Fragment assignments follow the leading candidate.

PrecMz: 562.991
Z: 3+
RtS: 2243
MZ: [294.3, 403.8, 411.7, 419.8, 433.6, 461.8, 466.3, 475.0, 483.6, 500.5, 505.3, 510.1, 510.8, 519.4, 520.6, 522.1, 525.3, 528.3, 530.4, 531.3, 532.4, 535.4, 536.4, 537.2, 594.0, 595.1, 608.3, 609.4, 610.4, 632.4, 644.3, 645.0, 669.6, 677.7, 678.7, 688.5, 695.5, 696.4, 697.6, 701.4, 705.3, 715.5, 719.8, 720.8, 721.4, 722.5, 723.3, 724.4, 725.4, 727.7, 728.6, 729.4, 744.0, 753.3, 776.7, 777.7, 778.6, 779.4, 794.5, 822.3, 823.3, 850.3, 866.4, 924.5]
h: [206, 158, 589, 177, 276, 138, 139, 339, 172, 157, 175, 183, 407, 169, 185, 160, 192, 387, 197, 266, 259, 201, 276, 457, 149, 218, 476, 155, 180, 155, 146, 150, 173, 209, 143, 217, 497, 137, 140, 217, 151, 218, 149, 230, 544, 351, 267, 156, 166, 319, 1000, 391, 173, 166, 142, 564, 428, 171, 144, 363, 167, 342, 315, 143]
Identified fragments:
mz,ion
294.3,y2+ +LR[Label:13C(6)]
537.2,y4+ +NE
608.3,y5+ +A
721.4,y6+ +L
850.3,y7+ +E
677.7,y11++
728.6,y12++ +T
777.7,y13++ +V
705.3,b6+
697.6,b12++
609.4,y5+ M+1
Match: K[Label:2H(4)]VTEENK[Label:2H(4)]ELANELR[Label:13C(6)], secure, 99%
Mods: a SILAC label on K1, a SILAC label on K7 and a heavy SILAC label on R14
Molecular formula: C64[13C]6H113[2H]8N21O26
Monoisotopic mass: 1685.9495 Da
Bonds covered: 9 of 13
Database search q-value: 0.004
Taxon: Homo sapiens
Observed mass: 1685.951 Da

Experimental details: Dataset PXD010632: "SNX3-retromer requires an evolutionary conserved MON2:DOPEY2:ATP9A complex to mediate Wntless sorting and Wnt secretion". Organism(s): Homo sapiens. Conditions of this sample: strain: RPE-1; material: cell lysate; extract: GFP nanotrap immunoprecipitation; silac channels: GFP (light), GFP-SNX3 (medium), GFP-SNX12 (heavy). Protease for the digest: trypsin. How were the spectra acquired? On LTQ Orbitrap Velos, using CID. Low-resolution MS/MS; allow 0.5 m/z on fragment masses.